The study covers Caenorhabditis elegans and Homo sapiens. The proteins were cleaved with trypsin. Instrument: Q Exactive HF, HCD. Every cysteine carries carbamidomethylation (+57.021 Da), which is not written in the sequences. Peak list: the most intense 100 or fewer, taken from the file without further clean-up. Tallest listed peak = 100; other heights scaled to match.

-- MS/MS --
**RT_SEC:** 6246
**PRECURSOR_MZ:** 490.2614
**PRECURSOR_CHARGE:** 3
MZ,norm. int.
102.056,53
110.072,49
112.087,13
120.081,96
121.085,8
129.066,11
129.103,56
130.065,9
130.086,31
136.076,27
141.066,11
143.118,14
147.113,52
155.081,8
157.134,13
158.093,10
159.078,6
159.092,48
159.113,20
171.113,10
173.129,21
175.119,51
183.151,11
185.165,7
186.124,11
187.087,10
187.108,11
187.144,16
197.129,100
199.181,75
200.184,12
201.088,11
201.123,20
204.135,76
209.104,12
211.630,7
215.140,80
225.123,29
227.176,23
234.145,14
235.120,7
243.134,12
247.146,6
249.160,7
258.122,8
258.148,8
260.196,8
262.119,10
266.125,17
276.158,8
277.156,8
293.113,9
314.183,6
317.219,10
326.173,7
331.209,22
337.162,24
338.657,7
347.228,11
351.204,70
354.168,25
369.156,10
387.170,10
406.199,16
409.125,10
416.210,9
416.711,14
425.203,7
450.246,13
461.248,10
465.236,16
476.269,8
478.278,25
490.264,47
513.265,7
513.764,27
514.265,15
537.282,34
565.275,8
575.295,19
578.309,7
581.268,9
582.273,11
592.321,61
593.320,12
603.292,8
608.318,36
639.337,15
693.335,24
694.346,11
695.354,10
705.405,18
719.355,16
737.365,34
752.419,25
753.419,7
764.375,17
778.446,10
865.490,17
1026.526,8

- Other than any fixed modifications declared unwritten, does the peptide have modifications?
  No modifications to list.

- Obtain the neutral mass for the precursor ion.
  In daltons, 1467.762, from (m/z − 1.00728) × 3.

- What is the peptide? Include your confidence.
  GAHALQDALNFGVR (prob. 0.99)

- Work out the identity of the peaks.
  110.072 (immonium H), 112.087 (immonium R-NH3), 120.081 (immonium F), 121.085 (immonium F M+1), 129.066 (b2), 158.093 (y1-NH3), 175.119 (y1), 266.125 (b3), 314.183 (y3-NH3), 331.209 (y3), 337.162 (b4), 338.657 (b7-NH3^2), 450.246 (b5), 461.248 (y4-NH3), 478.278 (y4), 490.264 (p^3), 575.295 (y5-NH3), 578.309 (b6), 592.321 (y5), 593.320 (y5 M+1), 693.335 (b7), 705.405 (y6), 764.375 (b8)

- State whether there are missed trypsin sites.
  No.

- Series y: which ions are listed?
  y1, y3, y4, y5 and y6.